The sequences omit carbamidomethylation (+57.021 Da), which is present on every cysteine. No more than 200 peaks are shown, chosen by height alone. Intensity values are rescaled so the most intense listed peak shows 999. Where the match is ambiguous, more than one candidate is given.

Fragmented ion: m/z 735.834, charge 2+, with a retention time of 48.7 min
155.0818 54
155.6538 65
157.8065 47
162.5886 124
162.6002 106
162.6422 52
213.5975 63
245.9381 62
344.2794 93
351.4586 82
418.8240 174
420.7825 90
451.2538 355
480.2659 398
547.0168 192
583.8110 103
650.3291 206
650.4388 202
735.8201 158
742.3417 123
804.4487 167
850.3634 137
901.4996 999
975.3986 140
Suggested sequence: LCDT[Phospho]PPNLPHAR
Match confidence: probable
Bond coverage: 3 of 11
Assignments: y8 = 901.50; y4 = 480.27; y8²⁺ = 451.25; y7 = 804.45

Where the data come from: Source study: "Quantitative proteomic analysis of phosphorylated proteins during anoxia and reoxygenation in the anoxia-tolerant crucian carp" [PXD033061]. The sample was sourced from Carassius carassius. Protease: trypsin. Instrument: Q Exactive.